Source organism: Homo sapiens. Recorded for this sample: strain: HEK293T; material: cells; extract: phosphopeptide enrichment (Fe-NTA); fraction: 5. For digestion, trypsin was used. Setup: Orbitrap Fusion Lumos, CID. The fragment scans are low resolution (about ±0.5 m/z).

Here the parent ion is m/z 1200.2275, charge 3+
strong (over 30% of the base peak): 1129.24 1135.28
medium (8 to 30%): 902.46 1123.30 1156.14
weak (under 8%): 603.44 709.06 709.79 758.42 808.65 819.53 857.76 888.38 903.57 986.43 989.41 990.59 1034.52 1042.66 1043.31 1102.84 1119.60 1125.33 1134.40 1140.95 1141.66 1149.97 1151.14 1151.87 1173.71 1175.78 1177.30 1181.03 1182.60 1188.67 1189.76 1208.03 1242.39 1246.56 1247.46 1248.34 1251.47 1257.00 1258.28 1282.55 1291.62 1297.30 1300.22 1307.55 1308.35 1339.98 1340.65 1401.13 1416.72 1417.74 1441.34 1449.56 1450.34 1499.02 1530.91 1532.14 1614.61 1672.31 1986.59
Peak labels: 603.44: y3; 902.46: y6; 1102.84: y8; 1416.72: y12; 1530.91: y13; 1042.66: y17++; 819.53: b6; 986.43: b7; 758.42: b10++; 1177.30: b17++; 1441.34: b23++; 1258.28: y20-H3PO4++; 888.38: b7-H3PO4; 1417.74: b10-H3PO4; 857.76: b12-H3PO4++; 1156.14: b18-H3PO4++; 1300.22: b21-H3PO4++; 1449.56: b24-H3PO4++; 903.57: y6 M+1
Candidate: [+229.1629]-SSQGTES[+79.9663]GK[+229.1629]DS[+79.9663]EQENGLGSLSPSDLNK[+229.1629] (prob. 55%); else [+229.1629]-SS[+79.9663]QGTESGK[+229.1629]DS[+79.9663]EQENGLGSLSPSDLNK[+229.1629] (prob. 20%); else [+229.1629]-SSQGT[+79.9663]ESGK[+229.1629]DS[+79.9663]EQENGLGSLSPSDLNK[+229.1629] (prob. 10%); else [+229.1629]-S[+79.9663]SQGTESGK[+229.1629]DS[+79.9663]EQENGLGSLSPSDLNK[+229.1629] (prob. 10%)
Same sequence; the site is what is uncertain.
Measured neutral mass: 3597.661 Da